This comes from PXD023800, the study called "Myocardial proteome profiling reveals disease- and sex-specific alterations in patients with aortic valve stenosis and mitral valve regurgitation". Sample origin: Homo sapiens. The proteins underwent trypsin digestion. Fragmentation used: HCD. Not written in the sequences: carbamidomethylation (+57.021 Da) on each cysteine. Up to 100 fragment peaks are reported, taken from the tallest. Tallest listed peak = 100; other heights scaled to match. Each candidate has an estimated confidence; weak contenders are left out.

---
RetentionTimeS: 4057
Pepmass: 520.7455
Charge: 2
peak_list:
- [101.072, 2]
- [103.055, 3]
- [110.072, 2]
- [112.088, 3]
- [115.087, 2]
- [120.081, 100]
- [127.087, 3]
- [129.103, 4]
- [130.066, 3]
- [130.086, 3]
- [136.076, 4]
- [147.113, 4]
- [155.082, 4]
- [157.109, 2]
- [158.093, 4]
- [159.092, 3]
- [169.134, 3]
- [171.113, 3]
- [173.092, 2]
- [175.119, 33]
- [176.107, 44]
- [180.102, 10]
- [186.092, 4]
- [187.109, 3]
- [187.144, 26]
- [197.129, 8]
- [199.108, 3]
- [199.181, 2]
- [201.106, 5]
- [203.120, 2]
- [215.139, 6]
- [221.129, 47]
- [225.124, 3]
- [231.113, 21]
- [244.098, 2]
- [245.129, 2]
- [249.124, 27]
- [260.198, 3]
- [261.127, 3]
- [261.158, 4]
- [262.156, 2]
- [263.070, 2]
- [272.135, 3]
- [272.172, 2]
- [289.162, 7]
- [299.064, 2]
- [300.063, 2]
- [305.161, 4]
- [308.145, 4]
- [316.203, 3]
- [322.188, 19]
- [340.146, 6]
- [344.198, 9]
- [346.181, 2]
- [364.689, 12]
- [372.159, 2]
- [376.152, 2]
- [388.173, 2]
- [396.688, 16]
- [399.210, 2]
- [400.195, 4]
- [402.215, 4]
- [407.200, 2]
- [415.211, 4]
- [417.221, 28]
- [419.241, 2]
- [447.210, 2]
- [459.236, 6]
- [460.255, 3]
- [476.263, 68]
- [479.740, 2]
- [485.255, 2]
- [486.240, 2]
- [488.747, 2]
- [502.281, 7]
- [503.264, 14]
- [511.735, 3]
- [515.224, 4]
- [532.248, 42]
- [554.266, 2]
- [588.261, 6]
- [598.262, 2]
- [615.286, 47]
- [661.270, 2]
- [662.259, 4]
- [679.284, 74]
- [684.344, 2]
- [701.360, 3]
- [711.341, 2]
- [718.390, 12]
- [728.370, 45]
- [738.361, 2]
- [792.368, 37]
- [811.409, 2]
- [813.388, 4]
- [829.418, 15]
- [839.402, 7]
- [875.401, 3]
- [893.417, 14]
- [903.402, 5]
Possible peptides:
1. FTIM[Oxidation]DQNR (0.65)
2. FTLM[Oxidation]DQNR (0.35)
Matched peaks, taking the likeliest candidate: imm. Q at 101.072, imm. R-NH3 at 112.088, imm. F at 120.081, y(1)-H2O at 157.109, y(1)-NH3 at 158.093, y(1) at 175.119, int. TI-CO at 187.144, int. TI-H2O at 197.129, int. TI at 215.139, a(2) at 221.129, b(2)-H2O at 231.113, b(2) at 249.124, int. IM[Oxidation] at 261.127, int. M[Oxidation]D at 263.070, y(2)-NH3 at 272.135, y(2) at 289.162, y(5)-CH4SO++ at 308.145, y(5)++ at 340.146, b(3)-H2O at 344.198, y(6)-CH4SO++ at 364.689, int. IM[Oxidation]D at 376.152, y(6)-NH3++ at 388.173, y(6)++ at 396.688, y(3)-H2O at 399.210, y(3)-NH3 at 400.195, y(7)-CH4SO++ at 415.211, y(3) at 417.221, y(7)++ at 447.210, parent-CH4SO++ at 488.747, y(4)-NH3 at 515.224, y(4) at 532.248, y(5)-CH4SO at 615.286, y(5)-H2O at 661.270, y(5)-NH3 at 662.259, y(5) at 679.284, y(6)-CH4SO at 728.370, y(6) at 792.368, y(7)-CH4SO at 829.418, y(7)-H2O at 875.401, y(7) at 893.417